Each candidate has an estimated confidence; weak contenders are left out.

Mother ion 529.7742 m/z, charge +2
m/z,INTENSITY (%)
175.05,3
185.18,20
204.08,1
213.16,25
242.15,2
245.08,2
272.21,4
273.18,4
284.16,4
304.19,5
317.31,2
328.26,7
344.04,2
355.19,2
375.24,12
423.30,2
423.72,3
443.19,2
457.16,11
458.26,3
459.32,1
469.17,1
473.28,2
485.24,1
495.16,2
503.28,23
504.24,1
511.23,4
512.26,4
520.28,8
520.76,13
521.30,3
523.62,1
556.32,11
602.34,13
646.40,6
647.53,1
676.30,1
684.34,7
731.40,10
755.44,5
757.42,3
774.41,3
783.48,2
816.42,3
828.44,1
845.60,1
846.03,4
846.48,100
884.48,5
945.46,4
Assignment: IVDEVQAER
ID confidence: 99%
Calculated monoisotopic mass: 1057.5404 Da
Mass error: -6.2 ppm
Backbone bonds with an ion: 8 of 8
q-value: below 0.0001
Order taken from the database: none
Fragment assignments: 846.48 = y7, 213.16 = b2, 503.28 = y4, 185.18 = a2, 602.34 = y5, 520.76 = precursor-H2O++, 375.24 = y3, 457.16 = b4, 556.32 = b5, 731.40 = y6, 328.26 = b3, 684.34 = b6, 304.19 = y2, 884.48 = b8, 755.44 = b7, 945.46 = y8, 175.05 = y1, 458.26 = b4 13C, 423.72 = y7++, 504.24 = y4 13C

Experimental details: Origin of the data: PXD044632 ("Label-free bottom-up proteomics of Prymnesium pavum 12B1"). Sample source (organism): Prymnesium parvum. Experimental condition: strain: 12B1; material: lyophilized cell pellet; extract: tryptic peptides (urea/SDS lysate). The protein sample was treated with trypsin for digestion. Note that the data were acquired on Orbitrap Fusion with CID fragmentation. Low-resolution MS/MS; allow 0.5 m/z on fragment masses.